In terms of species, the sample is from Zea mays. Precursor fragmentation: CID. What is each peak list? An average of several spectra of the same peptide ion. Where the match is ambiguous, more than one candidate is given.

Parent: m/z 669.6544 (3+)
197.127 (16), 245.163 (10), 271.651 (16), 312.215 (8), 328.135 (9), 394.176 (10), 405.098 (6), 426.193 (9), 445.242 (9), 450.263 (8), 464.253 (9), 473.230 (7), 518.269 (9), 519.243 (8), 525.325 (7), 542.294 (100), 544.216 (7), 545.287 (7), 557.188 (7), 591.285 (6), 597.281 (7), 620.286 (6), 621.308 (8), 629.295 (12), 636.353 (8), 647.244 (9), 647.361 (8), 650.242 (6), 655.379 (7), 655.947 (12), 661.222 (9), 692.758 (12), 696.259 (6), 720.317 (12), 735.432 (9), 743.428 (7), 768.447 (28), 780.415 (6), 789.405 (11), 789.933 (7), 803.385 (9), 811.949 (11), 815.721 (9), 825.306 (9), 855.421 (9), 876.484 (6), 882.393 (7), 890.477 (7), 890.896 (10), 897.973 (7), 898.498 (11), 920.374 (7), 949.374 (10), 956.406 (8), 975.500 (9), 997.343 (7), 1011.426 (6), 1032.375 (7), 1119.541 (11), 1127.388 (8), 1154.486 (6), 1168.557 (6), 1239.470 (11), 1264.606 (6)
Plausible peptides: {"GTVDC(cam)YEGDIELLPAAGAR": 0.90}
PTMs: carbamidomethylation on C5 | Formula: C85H135N23O31S | Theoretical neutral mass: 2005.9415 Da | Matched intensity: 30% | Cleavages seen: 7 of 18 | Residues the ladder does not order: G1-Y6, G8-D9, I10-E11, A15-R19
Peak assignments:
- y6, 542.294
- y8, 768.447
- y6^2, 271.651
- b11, 1239.470
- b7, 825.306
- y5, 445.242
- y7, 655.379
- b9, 997.343
- b6, 696.259